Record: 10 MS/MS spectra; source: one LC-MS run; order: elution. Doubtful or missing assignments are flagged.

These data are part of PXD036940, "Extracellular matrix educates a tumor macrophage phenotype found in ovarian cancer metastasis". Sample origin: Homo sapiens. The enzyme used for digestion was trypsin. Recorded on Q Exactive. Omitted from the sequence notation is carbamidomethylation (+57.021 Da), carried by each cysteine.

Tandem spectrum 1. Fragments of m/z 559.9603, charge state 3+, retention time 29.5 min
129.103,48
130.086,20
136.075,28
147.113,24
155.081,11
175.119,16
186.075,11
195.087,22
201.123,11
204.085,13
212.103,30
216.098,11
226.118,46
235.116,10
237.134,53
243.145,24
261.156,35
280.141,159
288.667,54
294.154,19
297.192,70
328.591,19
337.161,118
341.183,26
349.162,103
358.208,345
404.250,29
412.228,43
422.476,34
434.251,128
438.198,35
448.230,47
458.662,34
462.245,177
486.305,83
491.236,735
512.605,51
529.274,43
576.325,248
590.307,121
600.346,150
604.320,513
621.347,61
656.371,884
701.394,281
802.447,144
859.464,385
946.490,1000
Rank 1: (carb)-VHGPGIQSGTTNKPNK
Estimated probability: 0.90
Molecular formula: C70H116N24O24
Theoretical neutral mass: 1676.8594 Da
Error: -0.2 ppm
Peak annotations: y9 at 946.49; b5 at 491.24; b6 at 604.32; y8 at 859.46; y3 at 358.21; y6 at 701.39; a6 at 576.33; b2 at 280.14; y5 at 600.35; y7 at 802.45; b3 at 337.16; internal HGPG at 349.16; y4 at 486.31; y15^3 at 512.61; y1-18 at 129.10; y2 at 261.16; internal PN at 212.10; y3-17 at 341.18; y2-18 at 243.15; y1 at 147.11; internal HG at 195.09; y1-17 at 130.09; internal QS at 216.10; internal GP at 155.08

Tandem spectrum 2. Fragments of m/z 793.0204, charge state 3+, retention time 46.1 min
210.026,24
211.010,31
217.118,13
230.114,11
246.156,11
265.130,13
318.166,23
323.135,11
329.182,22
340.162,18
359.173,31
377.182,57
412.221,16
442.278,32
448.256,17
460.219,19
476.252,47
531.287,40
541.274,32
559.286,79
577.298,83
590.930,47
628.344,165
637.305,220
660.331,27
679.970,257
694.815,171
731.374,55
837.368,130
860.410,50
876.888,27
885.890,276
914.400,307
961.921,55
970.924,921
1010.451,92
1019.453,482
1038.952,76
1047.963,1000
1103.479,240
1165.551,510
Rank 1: GPQGPP(ox)GPP(ox)GDDGMRGEDGEIGPR
Estimated probability: 0.40
Peak annotations: y21^2 at 1047.96; y19^2 at 970.92; y20^2 at 1019.45; y18^2 at 914.40; y17^2 at 885.89; y22-17^2 at 1103.48; y12^2 at 637.31; y13^2 at 694.82; y6 at 628.34; y16^2 at 837.37; y20-18^2 at 1010.45; y21-18^2 at 1038.95; y19-18^2 at 961.92; y4 at 442.28; y17-18^2 at 876.89; b4 at 340.16; b3-18 at 265.13; b4-17 at 323.14

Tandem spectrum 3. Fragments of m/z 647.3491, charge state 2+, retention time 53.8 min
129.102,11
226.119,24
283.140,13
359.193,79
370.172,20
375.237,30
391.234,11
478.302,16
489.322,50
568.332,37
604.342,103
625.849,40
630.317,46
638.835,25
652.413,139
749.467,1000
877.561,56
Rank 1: (carb)-DSGNKPPGLLPR
Estimated probability: 0.40
Peak annotations: y7 at 749.47; y6 at 652.41; y8 at 877.56; y11^2 at 568.33; y7^2 at 375.24; precursor-17^2 at 638.84; b7^2 at 370.17; internal PPGLL at 478.30

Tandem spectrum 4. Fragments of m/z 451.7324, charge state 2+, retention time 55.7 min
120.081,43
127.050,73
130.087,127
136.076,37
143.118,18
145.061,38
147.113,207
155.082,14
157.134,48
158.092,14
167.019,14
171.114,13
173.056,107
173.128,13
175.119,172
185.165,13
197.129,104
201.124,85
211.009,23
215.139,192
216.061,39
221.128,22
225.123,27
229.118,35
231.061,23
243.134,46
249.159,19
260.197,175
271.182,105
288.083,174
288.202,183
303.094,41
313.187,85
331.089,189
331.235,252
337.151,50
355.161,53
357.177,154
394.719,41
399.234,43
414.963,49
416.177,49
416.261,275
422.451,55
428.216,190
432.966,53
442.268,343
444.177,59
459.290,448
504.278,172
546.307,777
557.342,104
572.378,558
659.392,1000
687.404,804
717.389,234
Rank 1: (carb)-GDDLQAIK
Estimated probability: 0.85
Molecular formula: C37H63N11O15
Theoretical neutral mass: 901.4505 Da
Error: -0.3 ppm
Peak annotations: y6 at 687.40; y5 at 572.38; y4 at 459.29; y4-17 at 442.27; y3 at 331.24; y1 at 147.11; internal DLQA at 428.22; b3 at 331.09; y2 at 260.20; internal DLQ at 357.18; y1-17 at 130.09; internal LQA at 313.19; b4 at 444.18; a4 at 416.18; a3 at 303.09; b2 at 216.06

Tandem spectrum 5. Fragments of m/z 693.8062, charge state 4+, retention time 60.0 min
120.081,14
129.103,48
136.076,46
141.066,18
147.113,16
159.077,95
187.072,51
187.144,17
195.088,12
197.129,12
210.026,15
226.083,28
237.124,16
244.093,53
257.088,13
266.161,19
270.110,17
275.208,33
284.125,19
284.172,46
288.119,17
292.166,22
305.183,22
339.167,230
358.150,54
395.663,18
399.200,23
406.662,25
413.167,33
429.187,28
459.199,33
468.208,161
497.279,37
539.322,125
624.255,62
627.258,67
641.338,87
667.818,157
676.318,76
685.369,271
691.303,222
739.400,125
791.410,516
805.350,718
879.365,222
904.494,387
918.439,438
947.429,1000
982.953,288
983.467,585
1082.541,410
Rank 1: N(deam)ATYGHYAPGEEFHDVEDAETYKK
Estimated probability: 0.90
Molecular formula: C123H170N30O44
Theoretical neutral mass: 2771.1987 Da
Error: -1.1 ppm
Peak annotations: y16^2 at 947.43; y8 at 983.47; y9 at 1082.54; y17^2 at 982.95; b8 at 879.37; y11^2 at 667.82; y4 at 539.32; y6 at 739.40; a2 at 159.08; b6-18 at 627.26; internal YGH at 358.15; b2 at 187.07; y1-18 at 129.10; imm Y at 136.08; y2 at 275.21; internal PGEE at 413.17; internal TYGH at 459.20; internal GHYA at 429.19; internal YK at 292.17; internal PGE at 284.13; b7-18^2 at 395.66; b3 at 288.12; b3-18 at 270.11; y1 at 147.11; imm F at 120.08; internal GH at 195.09

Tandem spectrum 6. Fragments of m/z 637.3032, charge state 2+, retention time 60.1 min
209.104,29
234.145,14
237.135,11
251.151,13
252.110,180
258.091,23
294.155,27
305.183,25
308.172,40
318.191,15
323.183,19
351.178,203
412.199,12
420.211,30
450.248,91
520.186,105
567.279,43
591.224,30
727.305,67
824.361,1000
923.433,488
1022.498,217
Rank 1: (carb)-AHVVPCFDASK
Estimated probability: 0.85
Molecular formula: C55H84N16O17S
Theoretical neutral mass: 1272.5921 Da
Error: -0.2 ppm
Peak annotations: y7 at 824.36; y8 at 923.43; y9 at 1022.50; b3 at 351.18; b2 at 252.11; internal PCFD at 520.19; b4 at 450.25; y6 at 727.31; y5 at 567.28; y4 at 420.21; internal PCFDA at 591.22; y3 at 305.18; internal PC at 258.09; a3 at 323.18; y2 at 234.15; internal HV at 237.14

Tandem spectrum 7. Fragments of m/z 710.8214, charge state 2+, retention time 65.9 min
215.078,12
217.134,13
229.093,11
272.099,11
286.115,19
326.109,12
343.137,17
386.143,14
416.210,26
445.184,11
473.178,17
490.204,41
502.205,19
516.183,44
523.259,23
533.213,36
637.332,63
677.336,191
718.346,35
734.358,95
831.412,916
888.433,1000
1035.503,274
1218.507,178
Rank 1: (carb)-GGGGNFGPGPGSNFR
Estimated probability: 0.75
Peak annotations: y9 at 888.43; y8 at 831.41; y10 at 1035.50; y6 at 677.34; y7 at 734.36; b6-17 at 516.18; b6 at 533.21; y8^2 at 416.21; y4 at 523.26; internal GGGN at 286.12; b5 at 386.14; b3 at 215.08; internal GGN at 229.09; b4 at 272.10

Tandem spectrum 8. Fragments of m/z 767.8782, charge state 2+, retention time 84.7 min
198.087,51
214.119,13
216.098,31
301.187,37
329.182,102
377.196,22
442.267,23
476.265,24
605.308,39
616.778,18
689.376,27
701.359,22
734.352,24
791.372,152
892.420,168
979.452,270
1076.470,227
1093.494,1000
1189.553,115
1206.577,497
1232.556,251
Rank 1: (carb)-TALINSTGEEVAMR
Estimated probability: 0.85
Molecular formula: C62H107N19O24S
Theoretical neutral mass: 1533.7457 Da
Error: -2.5 ppm
Peak annotations: y10 at 1093.49; y11 at 1206.58; y9 at 979.45; y10-17 at 1076.47; y8 at 892.42; y7 at 791.37; y11-17 at 1189.55; b3 at 329.18; b2-18 at 198.09; y5 at 605.31; a3 at 301.19; b2 at 216.10; y6 at 734.35; y4 at 476.27; b4 at 442.27; y3 at 377.20

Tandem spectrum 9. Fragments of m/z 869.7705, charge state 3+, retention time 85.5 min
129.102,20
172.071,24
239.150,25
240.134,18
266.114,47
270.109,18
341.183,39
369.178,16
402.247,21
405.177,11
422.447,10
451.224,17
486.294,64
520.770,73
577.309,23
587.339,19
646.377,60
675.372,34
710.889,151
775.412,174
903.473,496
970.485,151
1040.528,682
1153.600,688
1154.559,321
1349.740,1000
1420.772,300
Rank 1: unknown

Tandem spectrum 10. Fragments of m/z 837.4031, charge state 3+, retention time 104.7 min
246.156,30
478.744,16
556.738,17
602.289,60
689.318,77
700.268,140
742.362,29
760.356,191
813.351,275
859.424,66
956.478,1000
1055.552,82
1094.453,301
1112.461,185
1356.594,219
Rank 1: (carb)-FNEEHIPDSPFVVPVASPSGDAR
Estimated probability: 0.85
Molecular formula: C111H164N30O37
Theoretical neutral mass: 2509.1874 Da
Error: +0.0 ppm
Peak annotations: y10 at 956.48; b9-18 at 1094.45; b6 at 813.35; b11 at 1356.59; y8 at 760.36; b9 at 1112.46; b5 at 700.27; y11 at 1055.55; y7 at 689.32; y9 at 859.42; y6 at 602.29; y2 at 246.16; b9^2 at 556.74; y10^2 at 478.74